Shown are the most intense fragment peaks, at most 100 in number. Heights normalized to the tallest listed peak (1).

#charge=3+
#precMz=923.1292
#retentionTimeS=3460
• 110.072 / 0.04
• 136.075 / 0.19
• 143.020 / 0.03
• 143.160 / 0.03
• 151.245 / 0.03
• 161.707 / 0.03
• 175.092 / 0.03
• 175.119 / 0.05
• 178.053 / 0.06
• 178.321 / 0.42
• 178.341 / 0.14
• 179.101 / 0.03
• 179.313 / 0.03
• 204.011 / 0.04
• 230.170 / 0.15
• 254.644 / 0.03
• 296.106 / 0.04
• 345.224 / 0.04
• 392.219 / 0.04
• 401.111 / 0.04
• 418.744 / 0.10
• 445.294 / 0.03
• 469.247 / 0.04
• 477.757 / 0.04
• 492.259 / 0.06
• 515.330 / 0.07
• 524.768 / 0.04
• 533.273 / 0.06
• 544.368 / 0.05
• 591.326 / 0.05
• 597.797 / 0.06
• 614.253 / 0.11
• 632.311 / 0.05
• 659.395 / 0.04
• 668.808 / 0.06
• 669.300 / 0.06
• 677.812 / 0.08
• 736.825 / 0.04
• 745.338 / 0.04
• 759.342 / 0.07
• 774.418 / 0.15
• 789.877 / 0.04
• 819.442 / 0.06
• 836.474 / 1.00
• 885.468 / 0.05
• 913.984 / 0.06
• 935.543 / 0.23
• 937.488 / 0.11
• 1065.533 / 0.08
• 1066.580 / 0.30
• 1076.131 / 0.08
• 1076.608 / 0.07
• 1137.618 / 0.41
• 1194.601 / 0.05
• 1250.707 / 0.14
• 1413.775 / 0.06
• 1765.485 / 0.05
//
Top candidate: K(+229.16)SVDDYQEC(+57.02)YLAMVPSHAVVAR (95%) or (+229.16)-KSVDDYQEC(+57.02)YLAMVPSHAVVAR (5%)
Localization is not certain.
PTMs: a TMT 6/10/11-plex tag on K1 and carbamidomethylation on C9
Formula: C118[13C]4H192N31[15N]O37S2
Theoretical neutral mass: 2766.3672 Da
Precursor error: -0.5 ppm
Explained intensity: 71%
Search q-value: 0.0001
Protein match: Serotransferrin (TF, Q29443)
Location: 256-277
Peak annotations (first sequence): 175.119 y1, 345.224 y3, 515.330 y5, 836.474 y8, 418.744 y8++, 935.543 y9, 1066.580 y10, 1137.618 y11, 1250.707 y12, 1413.775 y13, 445.294 b2, 544.368 b3, 659.395 b4, 774.418 b5, 937.488 b6, 469.247 b6++, 1065.533 b7, 533.273 b7++, 1194.601 b8, 597.797 b8++, 677.812 b9++, 759.342 b10++, 819.442 y8-NH3, 524.768 b7-NH3++, 668.808 b9-H2O++, 669.300 b9-NH3++, 492.259 int. PSHAV, 591.326 int. PSHAVV, 110.072 imm. H, 136.075 imm. Y, 230.170 whole tag

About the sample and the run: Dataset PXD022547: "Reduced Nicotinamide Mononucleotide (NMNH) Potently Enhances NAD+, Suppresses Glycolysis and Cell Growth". Sample species: Homo sapiens. Conditions of this sample: material: cultured cells. Proteolysis: trypsin. Acquisition: HCD on Orbitrap Fusion Lumos.